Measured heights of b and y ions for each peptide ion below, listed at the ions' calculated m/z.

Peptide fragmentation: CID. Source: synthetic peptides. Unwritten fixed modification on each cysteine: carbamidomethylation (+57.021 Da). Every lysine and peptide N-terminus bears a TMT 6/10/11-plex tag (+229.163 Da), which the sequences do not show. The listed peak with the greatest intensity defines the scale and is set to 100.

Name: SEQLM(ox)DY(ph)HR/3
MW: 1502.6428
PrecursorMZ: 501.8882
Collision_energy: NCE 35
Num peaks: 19
175.119 30 y1
278.107 24 y3(2+)
312.178 15 y2
317.202 7 b1
335.621 11 y4(2+)
409.139 62 y5(2+)
446.245 28 b2
465.681 67 y6(2+)
529.710 5 y7(2+)
555.208 19 y3
574.303 100 b3
594.231 4 y8(2+)
665.273 15 b8(2+)
670.234 69 y4
687.387 66 b4
817.270 34 y5
834.423 6 b5
930.354 2 y6
949.450 4 b6

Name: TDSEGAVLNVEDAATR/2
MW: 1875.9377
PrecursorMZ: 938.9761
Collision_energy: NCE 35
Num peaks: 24
331.218 8 b1
347.204 2 y3
418.241 96 y4
446.245 81 b2
533.268 42 y5
662.319 56 b4
719.341 23 b5
761.379 14 y7
790.378 59 b6
875.422 33 y8
889.446 68 b7
988.506 45 y9
1002.531 41 b8
1087.574 30 y10
1116.573 26 b9
1158.611 13 y11
1215.633 87 y12
1344.675 39 y13
1431.707 100 y14
1459.711 100 b12
1530.749 10 b13
1546.734 17 y15
1601.786 8 b14
1702.833 10 b15

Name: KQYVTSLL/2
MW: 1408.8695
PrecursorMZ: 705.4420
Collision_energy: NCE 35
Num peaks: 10
489.313 26 b4(2+)
539.837 38 b5(2+)
583.353 100 b6(2+)
587.428 4 b1
639.895 67 b7(2+)
715.487 2 b2
878.550 4 b3
977.618 8 b4
1078.666 3 b5
1165.698 2 b6

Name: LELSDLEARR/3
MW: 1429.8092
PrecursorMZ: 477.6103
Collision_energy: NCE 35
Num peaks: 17
175.119 8 y1
201.632 17 y3(2+)
266.154 1 y4(2+)
322.696 100 y5(2+)
331.220 1 y2
343.254 2 b1
380.209 2 y6(2+)
402.257 4 y3
472.297 12 b2
531.300 3 y4
585.381 5 b3
628.856 20 b9(2+)
644.384 1 y5
672.413 3 b4
787.440 36 b5
900.524 1 b6
1029.567 3 b7

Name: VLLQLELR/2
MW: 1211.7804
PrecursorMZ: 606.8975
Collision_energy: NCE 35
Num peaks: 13
175.119 5 y1
288.203 75 y2
329.239 18 b1
442.323 44 b2
530.330 3 y4
555.407 16 b3
658.388 9 y5
683.465 21 b4
771.472 13 y6
796.549 14 b5
884.556 39 y7
925.592 100 b6
1038.676 12 b7

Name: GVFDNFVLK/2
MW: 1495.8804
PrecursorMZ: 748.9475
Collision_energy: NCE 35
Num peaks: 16
287.192 10 b1
376.276 31 y1
386.260 16 b2
489.360 28 y2
533.328 10 b3
588.428 18 y3
648.355 100 b4
735.497 12 y4
762.398 12 b5
849.540 85 y5
909.467 21 b6
964.567 16 y6
1008.535 28 b7
1111.635 24 y7
1121.619 24 b8
1210.703 4 y8